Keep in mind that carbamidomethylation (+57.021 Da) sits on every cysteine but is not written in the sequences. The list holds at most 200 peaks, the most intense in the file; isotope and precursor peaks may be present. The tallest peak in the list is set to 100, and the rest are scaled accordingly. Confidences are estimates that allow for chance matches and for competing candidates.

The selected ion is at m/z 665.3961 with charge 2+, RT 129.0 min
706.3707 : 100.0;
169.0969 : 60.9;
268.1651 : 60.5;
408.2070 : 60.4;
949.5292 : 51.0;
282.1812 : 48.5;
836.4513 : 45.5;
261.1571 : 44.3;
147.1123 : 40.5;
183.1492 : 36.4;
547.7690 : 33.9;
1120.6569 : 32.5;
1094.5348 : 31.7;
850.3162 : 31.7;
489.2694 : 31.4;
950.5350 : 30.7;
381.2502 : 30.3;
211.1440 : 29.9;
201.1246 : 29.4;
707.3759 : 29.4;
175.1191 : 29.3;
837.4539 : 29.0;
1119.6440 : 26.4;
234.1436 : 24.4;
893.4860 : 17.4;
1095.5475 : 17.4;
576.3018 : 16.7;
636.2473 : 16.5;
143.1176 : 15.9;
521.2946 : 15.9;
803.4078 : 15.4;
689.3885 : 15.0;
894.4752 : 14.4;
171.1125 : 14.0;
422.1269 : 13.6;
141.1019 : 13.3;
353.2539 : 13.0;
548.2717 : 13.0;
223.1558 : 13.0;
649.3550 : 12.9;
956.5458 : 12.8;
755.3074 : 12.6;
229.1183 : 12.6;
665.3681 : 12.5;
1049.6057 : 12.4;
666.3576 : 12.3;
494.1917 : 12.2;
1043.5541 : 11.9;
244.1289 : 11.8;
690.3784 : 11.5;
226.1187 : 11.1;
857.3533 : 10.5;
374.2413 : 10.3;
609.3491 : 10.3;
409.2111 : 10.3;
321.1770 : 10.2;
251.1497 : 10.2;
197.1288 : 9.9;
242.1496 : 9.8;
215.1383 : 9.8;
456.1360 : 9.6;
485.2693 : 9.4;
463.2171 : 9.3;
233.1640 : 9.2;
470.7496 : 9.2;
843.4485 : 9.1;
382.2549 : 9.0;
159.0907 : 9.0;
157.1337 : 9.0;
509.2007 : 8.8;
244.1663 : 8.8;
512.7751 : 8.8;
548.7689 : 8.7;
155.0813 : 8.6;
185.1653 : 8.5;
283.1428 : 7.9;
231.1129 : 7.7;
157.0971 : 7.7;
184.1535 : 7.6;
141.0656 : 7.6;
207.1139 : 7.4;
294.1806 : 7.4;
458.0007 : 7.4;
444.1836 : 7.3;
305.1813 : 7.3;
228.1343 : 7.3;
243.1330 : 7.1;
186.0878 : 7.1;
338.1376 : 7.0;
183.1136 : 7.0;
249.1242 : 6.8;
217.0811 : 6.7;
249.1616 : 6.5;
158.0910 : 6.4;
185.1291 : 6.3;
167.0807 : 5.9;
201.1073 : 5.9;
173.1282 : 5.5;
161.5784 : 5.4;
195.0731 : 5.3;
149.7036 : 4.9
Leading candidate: LPAVLFSIDINK, probability 90%
PTMs: none
Molecular formula: C63H104N14O17
Matched intensity: 36%
Backbone bonds with an ion: 9 of 11
Protein: Pilus assembly protein PilO (B9G79_14190, A0A1Z3NB29)
Protein's organism: Bdellovibrio bacteriovorus
Order taken from the database: L1-P2, S7-I8
Annotation:
268.1651  int(PAV)
949.5292  y8
282.1812  b3
836.4513  y7
261.1571  y2
147.1123  y1
183.1492  a2
1120.6569  y10 13C
489.2694  y4
950.5350  y8 13C
381.2502  b4
211.1440  b2
837.4539  y7 13C
1119.6440  y10
689.3885  y6
353.2539  a4
956.5458  b9
244.1289  y2-17
374.2413  y3
463.2171  int(FSID)
382.2549  b4 13C
184.1535  a2 13C

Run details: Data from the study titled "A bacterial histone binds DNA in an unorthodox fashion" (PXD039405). Sample details: organism: Bdellovibrio bacteriovorus; material: cells; extract: whole cell extract; method: Q Exactive, HCD, 120 min gradient. Enzyme used for proteolysis: trypsin. Note that fragmentation was by HCD.